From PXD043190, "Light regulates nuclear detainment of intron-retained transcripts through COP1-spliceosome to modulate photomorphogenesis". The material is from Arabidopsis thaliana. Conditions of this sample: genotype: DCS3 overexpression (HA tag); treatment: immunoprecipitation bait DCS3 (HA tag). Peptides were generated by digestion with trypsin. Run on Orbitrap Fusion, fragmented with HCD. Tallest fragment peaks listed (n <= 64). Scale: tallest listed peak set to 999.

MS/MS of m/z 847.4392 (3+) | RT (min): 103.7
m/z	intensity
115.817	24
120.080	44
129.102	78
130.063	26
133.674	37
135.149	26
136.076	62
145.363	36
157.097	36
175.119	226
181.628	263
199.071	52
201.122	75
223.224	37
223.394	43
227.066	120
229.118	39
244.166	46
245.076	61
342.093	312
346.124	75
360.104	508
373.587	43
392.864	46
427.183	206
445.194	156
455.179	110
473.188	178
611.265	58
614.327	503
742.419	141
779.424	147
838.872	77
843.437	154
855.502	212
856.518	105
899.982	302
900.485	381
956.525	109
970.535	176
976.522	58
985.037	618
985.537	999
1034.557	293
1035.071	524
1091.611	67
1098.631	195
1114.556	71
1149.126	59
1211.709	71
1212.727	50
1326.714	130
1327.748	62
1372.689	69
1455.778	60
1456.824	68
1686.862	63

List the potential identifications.
EDDIVGILETEDIKDLKPLNDR
Assignment confidence: 99%

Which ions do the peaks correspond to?
y17++ isotope = 985.537, y17++ = 985.037, b3 = 360.104, y5 = 614.327, y15++ isotope = 900.485, b3-H2O = 342.093, y15++ = 899.982, y18++ = 1034.557, y1 = 175.119, y7 = 855.502, y9 = 1098.631, b4 = 473.188, y8 = 970.535, a4 = 445.194, y14++ = 843.437, y6 = 742.419, b2-H2O = 227.066, b4-H2O = 455.179, y16++ = 956.525, int(VG-CO) = 129.102, int(DI-CO) = 201.122, int(TED) = 346.124, y10 = 1211.709, b2 = 245.076, y12 = 1455.778, b6-H2O = 611.265, y17-NH3++ = 976.522, int(DI) = 229.118, int(VG) = 157.097

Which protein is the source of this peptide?
20 kDa chaperonin, chloroplastic (CPN20, O65282), residues 145 to 166.

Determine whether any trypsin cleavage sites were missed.
Total missed: 1 (after K14).

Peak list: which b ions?
b2, b3 and b4.

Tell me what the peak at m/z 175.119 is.
The identity of the m/z 175.119 peak is y1: the last residue (R), charge 1+.